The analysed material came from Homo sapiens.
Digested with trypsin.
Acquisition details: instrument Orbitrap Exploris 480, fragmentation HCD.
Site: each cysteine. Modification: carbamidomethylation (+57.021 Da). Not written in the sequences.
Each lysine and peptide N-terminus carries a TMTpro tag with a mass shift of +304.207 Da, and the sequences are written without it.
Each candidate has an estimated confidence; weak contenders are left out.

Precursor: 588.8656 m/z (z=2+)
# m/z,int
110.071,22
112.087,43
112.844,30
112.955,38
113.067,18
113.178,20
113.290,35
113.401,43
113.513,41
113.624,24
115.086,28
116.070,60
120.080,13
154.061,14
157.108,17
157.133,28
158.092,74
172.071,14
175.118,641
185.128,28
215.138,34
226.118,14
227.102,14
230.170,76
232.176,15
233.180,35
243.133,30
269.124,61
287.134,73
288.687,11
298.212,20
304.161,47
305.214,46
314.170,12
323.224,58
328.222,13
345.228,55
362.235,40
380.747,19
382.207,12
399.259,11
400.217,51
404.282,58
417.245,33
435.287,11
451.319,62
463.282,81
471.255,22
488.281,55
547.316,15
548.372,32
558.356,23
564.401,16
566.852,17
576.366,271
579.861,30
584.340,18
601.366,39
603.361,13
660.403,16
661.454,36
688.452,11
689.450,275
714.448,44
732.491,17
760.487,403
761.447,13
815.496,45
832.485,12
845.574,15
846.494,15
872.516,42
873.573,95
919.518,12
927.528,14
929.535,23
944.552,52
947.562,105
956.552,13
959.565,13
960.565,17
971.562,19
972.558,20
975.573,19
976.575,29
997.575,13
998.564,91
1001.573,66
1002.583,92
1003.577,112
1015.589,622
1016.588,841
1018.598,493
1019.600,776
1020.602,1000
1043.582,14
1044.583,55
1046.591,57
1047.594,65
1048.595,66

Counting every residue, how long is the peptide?
A total of 8 residues.

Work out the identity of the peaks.
112.087: imm(R-NH3), 157.108: y1-H2O, 158.092: y1-NH3, 175.118: y1, 287.134: y2-NH3, 298.212: internal LLA, 304.161: y2, 305.214: cleaved tag, 314.170: internal ALE, 328.222: internal TLL, 362.235: b1, 399.259: internal TLLA, 400.217: y3-NH3, 417.245: y3, 435.287: a2, 463.282: b2, 471.255: y4-NH3, 488.281: y4, 548.372: a3, 558.356: b3-H2O, 576.366: b3, 579.861: prec-H2O²⁺, 584.340: y5-NH3, 601.366: y5, 661.454: a4, 689.450: b4, 714.448: y6, 732.491: a5, 760.487: b5, 815.496: y7, 845.574: a6, 873.573: b6

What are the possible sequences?
GTLLALER
Match confidence: 0.99

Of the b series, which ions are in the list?
b1, b2, b3, b4, b5 and b6.

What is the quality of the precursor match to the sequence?
The calculated value is m/z 588.8672, and the resulting error is -2.7 ppm.

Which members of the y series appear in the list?
y1, y2, y3, y4, y5, y6 and y7.

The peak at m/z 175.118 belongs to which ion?
m/z 175.118 is y1: the last residue (R), charge 1+.